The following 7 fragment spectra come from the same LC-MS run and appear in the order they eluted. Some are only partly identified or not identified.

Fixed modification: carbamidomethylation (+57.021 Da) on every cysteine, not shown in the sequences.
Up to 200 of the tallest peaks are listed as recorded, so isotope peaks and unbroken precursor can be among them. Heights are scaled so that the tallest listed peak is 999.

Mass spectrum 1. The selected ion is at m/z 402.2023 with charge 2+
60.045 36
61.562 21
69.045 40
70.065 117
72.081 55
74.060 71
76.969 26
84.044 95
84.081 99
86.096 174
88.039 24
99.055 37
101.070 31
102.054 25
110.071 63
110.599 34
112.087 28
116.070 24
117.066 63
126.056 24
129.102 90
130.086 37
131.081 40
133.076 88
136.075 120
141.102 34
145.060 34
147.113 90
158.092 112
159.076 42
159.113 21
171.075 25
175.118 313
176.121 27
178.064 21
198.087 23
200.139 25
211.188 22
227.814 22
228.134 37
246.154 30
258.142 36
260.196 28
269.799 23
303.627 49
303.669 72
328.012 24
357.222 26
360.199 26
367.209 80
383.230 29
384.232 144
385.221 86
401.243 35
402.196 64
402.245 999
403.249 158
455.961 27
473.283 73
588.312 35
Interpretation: GSADLNAR
Probability: 0.90
Not ruled out: none in contention
Peak labels: 60.045 is imm S; 86.096 is imm L/I; 88.039 is imm D; 112.087 is imm R-NH3; 117.066 is a2; 145.060 is b2; 158.092 is y1-NH3; 175.118 is y1; 176.121 is y1 13C; 198.087 is b3-H2O; 246.154 is y2; 360.199 is y3; 473.283 is y4; 588.312 is y5

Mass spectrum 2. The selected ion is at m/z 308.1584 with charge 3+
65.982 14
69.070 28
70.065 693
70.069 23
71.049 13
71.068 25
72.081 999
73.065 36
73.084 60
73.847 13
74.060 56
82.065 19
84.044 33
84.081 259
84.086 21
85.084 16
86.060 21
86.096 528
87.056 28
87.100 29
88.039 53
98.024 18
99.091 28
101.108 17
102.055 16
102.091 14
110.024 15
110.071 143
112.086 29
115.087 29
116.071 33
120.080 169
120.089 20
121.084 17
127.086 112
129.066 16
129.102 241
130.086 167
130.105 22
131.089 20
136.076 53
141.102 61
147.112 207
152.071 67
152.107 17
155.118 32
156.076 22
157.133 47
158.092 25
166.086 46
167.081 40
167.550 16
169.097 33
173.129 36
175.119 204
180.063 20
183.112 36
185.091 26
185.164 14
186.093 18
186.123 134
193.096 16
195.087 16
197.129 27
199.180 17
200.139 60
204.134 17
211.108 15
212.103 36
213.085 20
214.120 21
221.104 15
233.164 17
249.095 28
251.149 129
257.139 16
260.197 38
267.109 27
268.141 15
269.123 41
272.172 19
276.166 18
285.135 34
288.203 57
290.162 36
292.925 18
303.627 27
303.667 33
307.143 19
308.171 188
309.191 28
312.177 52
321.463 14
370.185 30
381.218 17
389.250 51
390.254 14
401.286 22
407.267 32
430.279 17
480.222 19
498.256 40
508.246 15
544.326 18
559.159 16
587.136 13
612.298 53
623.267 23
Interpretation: NVPNWHR
Probability: 0.15
Not ruled out: KGISGGEM(ox)K (confidence 0.10)
Peak labels (first sequence): 70.065 is imm P; 71.068 is imm P 13C; 72.081 is imm V; 73.084 is imm V 13C; 87.056 is a1; 110.071 is imm H; 112.086 is imm R-NH3; 158.092 is y1-NH3; 175.119 is y1; 186.123 is a2; 214.120 is b2; 312.177 is y2; 498.256 is y3; 612.298 is y4

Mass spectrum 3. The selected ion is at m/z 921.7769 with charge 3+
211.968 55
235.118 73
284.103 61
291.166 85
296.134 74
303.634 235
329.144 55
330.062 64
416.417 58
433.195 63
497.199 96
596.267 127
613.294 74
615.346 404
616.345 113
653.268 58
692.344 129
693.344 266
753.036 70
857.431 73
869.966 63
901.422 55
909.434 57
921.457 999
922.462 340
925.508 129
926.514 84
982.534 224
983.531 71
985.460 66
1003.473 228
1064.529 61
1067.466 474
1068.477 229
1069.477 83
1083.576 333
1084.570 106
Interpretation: unidentified

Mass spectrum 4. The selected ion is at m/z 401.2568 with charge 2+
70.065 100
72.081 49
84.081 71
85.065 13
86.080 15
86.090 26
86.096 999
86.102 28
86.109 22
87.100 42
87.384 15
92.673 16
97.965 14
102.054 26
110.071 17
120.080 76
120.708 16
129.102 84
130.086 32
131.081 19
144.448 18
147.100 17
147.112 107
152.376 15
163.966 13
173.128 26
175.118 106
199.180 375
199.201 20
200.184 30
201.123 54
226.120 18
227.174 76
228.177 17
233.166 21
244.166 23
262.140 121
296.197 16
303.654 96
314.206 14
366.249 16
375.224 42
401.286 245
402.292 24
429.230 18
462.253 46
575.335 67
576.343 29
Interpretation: LILSLDK
Probability: 0.70
Not ruled out: ILLSLDK (confidence 0.05); LLISLDK (confidence 0.05)
Peak labels (first sequence): 84.081 is imm K-NH3; 86.096 is imm L/I; 87.100 is imm L/I 13C; 129.102 is y1-H2O; 130.086 is y1-NH3; 147.112 is y1; 173.128 is internal LS-CO; 199.180 is a2; 200.184 is a2 13C; 201.123 is internal LS; 227.174 is b2; 228.177 is b2 13C; 262.140 is y2; 296.197 is internal ILS-H2O; 314.206 is internal ILS; 375.224 is y3; 429.230 is internal LSLD; 462.253 is y4; 575.335 is y5; 576.343 is y5 13C

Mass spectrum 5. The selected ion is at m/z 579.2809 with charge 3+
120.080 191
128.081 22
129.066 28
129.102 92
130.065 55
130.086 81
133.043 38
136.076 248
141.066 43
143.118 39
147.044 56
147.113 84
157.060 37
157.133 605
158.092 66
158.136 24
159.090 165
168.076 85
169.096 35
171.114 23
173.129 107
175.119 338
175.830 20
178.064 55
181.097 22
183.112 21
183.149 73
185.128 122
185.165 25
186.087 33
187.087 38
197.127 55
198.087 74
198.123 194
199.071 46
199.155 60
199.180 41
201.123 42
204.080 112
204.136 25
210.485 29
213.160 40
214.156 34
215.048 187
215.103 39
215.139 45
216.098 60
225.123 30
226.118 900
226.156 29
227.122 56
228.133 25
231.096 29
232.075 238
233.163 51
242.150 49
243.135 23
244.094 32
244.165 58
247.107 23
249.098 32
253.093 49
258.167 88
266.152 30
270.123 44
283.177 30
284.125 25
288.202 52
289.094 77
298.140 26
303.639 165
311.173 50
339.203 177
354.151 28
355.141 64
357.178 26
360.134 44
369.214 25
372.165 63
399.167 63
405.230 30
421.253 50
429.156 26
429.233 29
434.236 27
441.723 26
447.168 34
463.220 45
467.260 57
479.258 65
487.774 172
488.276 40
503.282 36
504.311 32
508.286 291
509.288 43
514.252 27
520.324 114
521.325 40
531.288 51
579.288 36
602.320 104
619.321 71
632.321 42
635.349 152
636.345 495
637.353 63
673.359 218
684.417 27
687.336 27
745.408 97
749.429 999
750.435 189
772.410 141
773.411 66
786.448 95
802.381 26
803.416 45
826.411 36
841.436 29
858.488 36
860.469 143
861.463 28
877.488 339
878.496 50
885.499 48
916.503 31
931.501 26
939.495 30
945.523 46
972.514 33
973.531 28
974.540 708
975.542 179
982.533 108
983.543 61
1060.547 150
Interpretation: none found

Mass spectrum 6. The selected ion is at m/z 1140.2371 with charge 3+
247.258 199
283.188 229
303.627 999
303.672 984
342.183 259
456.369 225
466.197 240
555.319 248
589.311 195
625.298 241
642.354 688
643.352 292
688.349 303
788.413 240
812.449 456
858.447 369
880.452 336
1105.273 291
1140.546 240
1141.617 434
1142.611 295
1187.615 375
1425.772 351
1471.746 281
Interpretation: none found

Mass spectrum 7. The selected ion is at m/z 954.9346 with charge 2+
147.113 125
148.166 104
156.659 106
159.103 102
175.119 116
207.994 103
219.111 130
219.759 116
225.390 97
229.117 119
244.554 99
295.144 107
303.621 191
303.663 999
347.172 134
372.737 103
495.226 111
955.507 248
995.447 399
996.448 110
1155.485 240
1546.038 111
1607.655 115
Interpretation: FAQFFLCPLFDESCK
Probability: 0.90
Not ruled out: none in contention
Peak labels: 147.113 is y1; 219.111 is b2; 347.172 is b3; 995.447 is y8; 996.448 is y8 13C; 1155.485 is y9

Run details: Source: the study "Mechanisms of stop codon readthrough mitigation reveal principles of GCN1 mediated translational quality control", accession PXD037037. The study covers Caenorhabditis elegans and Homo sapiens. The study examines how metazoan cells clear proteins made by stop codon readthrough into the 3′UTR, involving the BAG6 chaperone complex and the ribosome collision sensor GCN1. Proteomics covers affinity pull-downs (GFP-Trap interactome and mRNA pull-down of a YFP reporter) from C. elegans and samples from human HEK293 cells. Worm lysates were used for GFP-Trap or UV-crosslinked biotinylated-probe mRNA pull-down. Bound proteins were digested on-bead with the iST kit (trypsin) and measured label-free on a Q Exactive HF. Protein cleavage by trypsin. Setup: Q Exactive HF, HCD.